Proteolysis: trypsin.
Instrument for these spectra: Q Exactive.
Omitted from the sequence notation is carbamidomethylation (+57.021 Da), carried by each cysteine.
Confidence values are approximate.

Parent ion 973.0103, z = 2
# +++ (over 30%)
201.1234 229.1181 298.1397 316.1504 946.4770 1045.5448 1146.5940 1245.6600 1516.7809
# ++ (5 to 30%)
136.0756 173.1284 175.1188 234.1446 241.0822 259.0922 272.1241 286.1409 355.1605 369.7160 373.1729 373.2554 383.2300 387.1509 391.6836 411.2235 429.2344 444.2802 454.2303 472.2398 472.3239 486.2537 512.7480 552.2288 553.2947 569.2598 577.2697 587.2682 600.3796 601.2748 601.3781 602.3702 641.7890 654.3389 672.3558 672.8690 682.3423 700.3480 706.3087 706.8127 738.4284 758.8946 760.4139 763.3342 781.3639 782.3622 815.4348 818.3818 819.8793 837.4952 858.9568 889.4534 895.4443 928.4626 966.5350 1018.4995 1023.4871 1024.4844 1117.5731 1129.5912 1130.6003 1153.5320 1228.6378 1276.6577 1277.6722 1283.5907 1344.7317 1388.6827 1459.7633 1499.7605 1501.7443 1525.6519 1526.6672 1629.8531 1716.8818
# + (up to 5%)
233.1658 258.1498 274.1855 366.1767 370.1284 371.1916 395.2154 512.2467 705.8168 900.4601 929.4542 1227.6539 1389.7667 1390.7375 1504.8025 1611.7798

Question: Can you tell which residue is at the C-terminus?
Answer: Lysine (K)

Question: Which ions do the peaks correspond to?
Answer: 234.1446 is y2 +SK, 444.2802 is y4 +PL, 600.3796 is y5 +R, 760.4139 is y6 +C, 889.4534 is y7 +E, 946.4770 is y8 +G, 1045.5448 is y9 +V, 1146.5940 is y10 +T, 1245.6600 is y11 +V, 1344.7317 is y12 +V, 672.8690 is y12 2+, 1459.7633 is y13 +D, 1516.7809 is y14 +G, 758.8946 is y14 2+, 1629.8531 is y15 +I, 815.4348 is y15 2+, 1716.8818 is y16 +S, 858.9568 is y16 2+, 229.1181 is b2 +DI, 316.1504 is b3 +S, 429.2344 is b4 +I, 486.2537 is b5 +G, 601.2748 is b6 +D, 700.3480 is b7 +V, 900.4601 is b9 +VT, 1501.7443 is b14, 928.4626 is y8-H2O, 929.4542 is y8-NH3, 1227.6539 is y11-H2O, 1228.6378 is y11-NH3, 1499.7605 is y14-NH3, 298.1397 is b3-H2O, 411.2235 is b4-H2O, 682.3423 is b7-H2O, 201.1234 is a2, 672.3558 is a7, 272.1241 is int(GDV), 286.1409 is int(IGD), 371.1916 is int(GDVV), 373.1729 is int(SIGD)

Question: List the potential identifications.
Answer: DISIGDVVTVGECRPLSK
Probability correct: 0.99
Probable second peptide in the scan: TRHQEEIEEEENLFYEVHEVVVR (3+, m/z 971.81): 175.1188 is y1, 274.1855 is y2, 373.2554 is y3, 395.2154 is b3, 472.3239 is y4, 738.4284 is y6, 837.4952 is y7, 966.5350 is y8, 1023.4871 is b8